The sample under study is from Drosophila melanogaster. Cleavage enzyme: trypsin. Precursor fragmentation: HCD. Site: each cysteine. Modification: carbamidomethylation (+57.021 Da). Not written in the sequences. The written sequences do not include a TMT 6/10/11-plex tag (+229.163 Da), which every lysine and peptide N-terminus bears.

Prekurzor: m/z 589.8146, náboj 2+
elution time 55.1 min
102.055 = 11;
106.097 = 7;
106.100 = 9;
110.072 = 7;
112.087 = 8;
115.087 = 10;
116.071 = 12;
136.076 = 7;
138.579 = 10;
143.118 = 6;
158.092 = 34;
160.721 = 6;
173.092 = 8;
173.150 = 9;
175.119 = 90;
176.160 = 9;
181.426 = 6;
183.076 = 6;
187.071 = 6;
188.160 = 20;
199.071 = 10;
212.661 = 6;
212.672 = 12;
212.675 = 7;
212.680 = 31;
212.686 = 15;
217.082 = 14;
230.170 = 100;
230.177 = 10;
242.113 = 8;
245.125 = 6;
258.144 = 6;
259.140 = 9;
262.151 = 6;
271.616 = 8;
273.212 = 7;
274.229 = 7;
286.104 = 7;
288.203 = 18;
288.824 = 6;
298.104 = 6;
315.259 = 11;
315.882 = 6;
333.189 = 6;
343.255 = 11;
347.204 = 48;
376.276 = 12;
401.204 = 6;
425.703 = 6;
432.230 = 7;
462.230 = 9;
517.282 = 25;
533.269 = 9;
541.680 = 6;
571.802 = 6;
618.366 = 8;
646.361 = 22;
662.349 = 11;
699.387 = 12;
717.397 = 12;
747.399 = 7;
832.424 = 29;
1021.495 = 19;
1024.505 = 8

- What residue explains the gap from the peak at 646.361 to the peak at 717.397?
  A residue mass of 71.037, that of alanine (A), matches the observed gap of 71.036.

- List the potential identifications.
  LSSEADATR, probability 0.99

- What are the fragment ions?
  intact tag	230.170
y1	175.119
y3	347.204
y1-NH3	158.092
b6	832.424
b4	646.361
b5-H2O	699.387
b5	717.397
a1	315.259
b1	343.255
imm E	102.055
y2-NH3	259.140
y4	462.230
y5	533.269
imm R-NH3	112.087
a4	618.366

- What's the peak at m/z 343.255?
  The ion at m/z 343.255 is b1, corresponding to the first residue (L), charge 1+.